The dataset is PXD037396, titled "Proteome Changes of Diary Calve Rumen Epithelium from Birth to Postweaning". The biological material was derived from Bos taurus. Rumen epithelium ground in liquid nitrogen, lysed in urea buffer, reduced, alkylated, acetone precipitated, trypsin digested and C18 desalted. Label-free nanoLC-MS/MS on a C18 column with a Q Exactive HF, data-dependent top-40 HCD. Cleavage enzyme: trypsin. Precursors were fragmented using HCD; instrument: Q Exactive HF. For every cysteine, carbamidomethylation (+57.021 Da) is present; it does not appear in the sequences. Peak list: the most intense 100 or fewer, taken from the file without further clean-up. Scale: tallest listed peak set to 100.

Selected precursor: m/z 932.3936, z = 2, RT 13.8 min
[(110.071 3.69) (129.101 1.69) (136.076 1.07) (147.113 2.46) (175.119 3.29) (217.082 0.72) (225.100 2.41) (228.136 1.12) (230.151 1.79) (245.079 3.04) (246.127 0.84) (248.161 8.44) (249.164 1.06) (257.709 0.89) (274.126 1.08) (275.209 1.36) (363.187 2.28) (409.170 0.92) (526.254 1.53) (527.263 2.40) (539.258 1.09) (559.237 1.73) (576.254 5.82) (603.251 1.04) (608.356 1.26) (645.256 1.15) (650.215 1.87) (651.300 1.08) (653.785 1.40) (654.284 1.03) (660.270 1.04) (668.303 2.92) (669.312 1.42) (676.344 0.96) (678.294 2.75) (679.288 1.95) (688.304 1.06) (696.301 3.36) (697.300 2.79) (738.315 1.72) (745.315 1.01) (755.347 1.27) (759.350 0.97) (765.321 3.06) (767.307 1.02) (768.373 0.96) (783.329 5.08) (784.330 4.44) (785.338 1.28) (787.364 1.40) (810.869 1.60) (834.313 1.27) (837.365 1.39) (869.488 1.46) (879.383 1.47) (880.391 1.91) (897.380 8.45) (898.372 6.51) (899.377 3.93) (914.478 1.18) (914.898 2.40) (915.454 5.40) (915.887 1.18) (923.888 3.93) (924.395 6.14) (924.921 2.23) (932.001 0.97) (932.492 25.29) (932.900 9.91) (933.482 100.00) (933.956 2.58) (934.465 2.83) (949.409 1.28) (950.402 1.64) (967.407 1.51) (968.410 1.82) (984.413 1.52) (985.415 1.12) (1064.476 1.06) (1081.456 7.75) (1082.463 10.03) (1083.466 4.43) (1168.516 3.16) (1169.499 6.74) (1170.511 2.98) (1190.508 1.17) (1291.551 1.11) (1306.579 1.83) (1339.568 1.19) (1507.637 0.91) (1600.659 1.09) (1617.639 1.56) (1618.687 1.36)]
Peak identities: 147.11 is y1 +K, 248.16 is y2 +T, 363.19 is y3 +D, 526.25 is y4 +Y, 897.38 is y8, 984.41 is y9 +S, 1081.46 is y10 +P, 1168.52 is y11 +S, 245.08 is b2 +ED, 559.24 is b5 +LNS, 696.30 is b6 +H, 783.33 is b7 +S, 880.39 is b8 +P, 967.41 is b9 +S, 1064.48 is b10 +P, 129.10 is y1-H2O, 230.15 is y2-H2O, 879.38 is y8-H2O, 745.32 is y14-NH3²⁺, 678.29 is b6-H2O, 765.32 is b7-H2O, 949.41 is b9-H2O, 950.40 is b9-NH3, 217.08 is a2, 668.30 is a6, 923.89 is precursor-NH3²⁺, 225.10 is internal SH, 228.14 is internal LN, 110.07 is immonium H, 136.08 is immonium Y, 249.16 is y2+i, 669.31 is a6+i, 697.30 is b6+i, 784.33 is b7+i, 785.34 is b7+2i, 924.40 is precursor-NH3²⁺+i, 968.41 is b9+i, 985.42 is y9+i, 1082.46 is y10+i, 1083.47 is y10+2i
Ranking: {"EDLNSHSPSPGGCYDTK": "99%"}
Modifications: only the fixed ones; Theoretical neutral mass: 1862.7741 Da; Precursor mass error: -0.8 ppm; Matched intensity: 34%; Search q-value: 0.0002; Residues whose order the peaks leave open: E1-D2, L3-S5, G11-C13